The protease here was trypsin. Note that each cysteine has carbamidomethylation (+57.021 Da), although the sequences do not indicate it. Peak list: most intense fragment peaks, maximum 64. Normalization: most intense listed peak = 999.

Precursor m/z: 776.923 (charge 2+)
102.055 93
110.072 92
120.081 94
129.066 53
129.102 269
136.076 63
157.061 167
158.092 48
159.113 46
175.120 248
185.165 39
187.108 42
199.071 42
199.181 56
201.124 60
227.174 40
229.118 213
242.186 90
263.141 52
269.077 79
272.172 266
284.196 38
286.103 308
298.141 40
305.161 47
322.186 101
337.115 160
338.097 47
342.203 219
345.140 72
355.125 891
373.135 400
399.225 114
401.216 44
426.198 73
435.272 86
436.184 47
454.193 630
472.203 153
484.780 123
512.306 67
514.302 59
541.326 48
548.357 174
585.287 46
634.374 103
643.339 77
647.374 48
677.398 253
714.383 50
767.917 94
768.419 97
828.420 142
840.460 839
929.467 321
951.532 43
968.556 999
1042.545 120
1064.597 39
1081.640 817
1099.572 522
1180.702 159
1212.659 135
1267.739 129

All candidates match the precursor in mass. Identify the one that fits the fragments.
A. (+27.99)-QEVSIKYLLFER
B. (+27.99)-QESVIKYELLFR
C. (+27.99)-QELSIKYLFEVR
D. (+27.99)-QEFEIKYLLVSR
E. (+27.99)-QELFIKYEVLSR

Option B. Matched b and y ions: 13 for A, 18 for B, 5 for C, 5 for D and 5 for E.

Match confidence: good, 90%
Assigned peaks: 102.055 Imm-E | 120.081 Imm-F | 129.066 a1 | 136.076 Imm-Y | 157.061 b1 | 158.092 y1-NH3 | 159.113 internal-SV-CO | 175.120 y1 | 187.108 internal-SV | 199.181 internal-LL-CO | 227.174 internal-LL | 242.186 internal-IK | 269.077 b2-NH3 | 286.103 b2 | 305.161 y2-NH3 | 322.186 y2 | 345.140 a3 | 355.125 b3-H2O | 373.135 b3 | 435.272 y3 | 454.193 b4-H2O | 472.203 b4 | 484.780 y7^2+ | 541.326 y8^2+ | 548.357 y4 | 585.287 b5 | 634.374 y10^2+ | 677.398 y5 | 767.917 prec-H2O^2+ | 768.419 prec-H2O^2+ M+1 | 840.460 y6 | 951.532 y7-NH3 | 968.556 y7 | 1081.640 y8 | 1180.702 y9 | 1267.739 y10